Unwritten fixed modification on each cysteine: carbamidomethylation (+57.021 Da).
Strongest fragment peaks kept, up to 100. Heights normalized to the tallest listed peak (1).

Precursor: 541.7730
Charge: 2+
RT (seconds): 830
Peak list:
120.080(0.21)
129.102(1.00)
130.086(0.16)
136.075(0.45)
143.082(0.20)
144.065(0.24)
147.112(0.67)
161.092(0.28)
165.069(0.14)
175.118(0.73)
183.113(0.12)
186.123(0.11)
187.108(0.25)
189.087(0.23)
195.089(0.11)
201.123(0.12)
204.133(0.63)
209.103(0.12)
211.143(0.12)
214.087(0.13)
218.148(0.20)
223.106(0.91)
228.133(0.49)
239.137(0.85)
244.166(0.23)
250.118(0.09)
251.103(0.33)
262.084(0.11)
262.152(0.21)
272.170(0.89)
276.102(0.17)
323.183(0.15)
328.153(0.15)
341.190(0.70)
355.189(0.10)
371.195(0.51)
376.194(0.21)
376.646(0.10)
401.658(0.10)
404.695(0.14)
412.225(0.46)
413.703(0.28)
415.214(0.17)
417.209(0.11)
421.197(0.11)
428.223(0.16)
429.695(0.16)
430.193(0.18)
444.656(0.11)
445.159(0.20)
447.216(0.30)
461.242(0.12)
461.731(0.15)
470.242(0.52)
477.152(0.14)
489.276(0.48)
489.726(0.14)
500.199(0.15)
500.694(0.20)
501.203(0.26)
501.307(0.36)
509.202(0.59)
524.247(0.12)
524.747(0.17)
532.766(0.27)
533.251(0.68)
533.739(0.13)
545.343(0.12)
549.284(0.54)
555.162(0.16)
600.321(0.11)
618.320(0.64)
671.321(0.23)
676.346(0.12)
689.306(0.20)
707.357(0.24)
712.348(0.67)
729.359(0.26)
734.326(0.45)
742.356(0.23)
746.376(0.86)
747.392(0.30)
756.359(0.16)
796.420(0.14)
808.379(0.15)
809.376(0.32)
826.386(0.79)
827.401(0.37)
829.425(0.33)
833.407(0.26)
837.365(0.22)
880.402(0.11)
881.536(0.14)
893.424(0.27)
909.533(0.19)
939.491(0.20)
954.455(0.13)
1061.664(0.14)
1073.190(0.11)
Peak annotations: 129.102 -> y1-H2O+, 130.086 -> y1-NH3+, 136.075 -> Y immonium, 144.065 -> b1+, 147.112 -> y1+, 186.123 -> y2-H2O+, 187.108 -> y2-NH3+, 204.133 -> y2+, 239.137 -> b2-H2O+, 323.183 -> y3-H2O+, 341.190 -> y3+, 371.195 -> b3+, 412.225 -> y4+, 413.703 -> y7++, 461.731 -> y8-NH3++, 470.242 -> y8++, 532.766 -> parent-H2O++, 533.251 -> parent-NH3++, 549.284 -> y5+, 671.321 -> b5+, 712.348 -> y6+, 742.356 -> b6+, 809.376 -> y7-NH3+, 826.386 -> y7+, 939.491 -> y8+
Best hit: (+42.01)-TLNYHAHGK
Confidence in the match: 0.99
Close rivals: none
Mods: acetylation on the N-terminus; Chemical formula: C48H71N15O14; Mass error: +0.9 ppm; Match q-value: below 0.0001; Taxon: Caenorhabditis elegans; Observed mass: 1081.531 Da

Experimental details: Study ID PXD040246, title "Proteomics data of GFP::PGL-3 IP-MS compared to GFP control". The biological material was derived from Caenorhabditis elegans. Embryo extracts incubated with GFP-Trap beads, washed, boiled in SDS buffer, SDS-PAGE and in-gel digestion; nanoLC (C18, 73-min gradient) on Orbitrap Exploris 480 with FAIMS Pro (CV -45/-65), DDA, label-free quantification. The peptides come from proteins digested with trypsin. Fragment spectra were generated by HCD and measured on Orbitrap Exploris 480.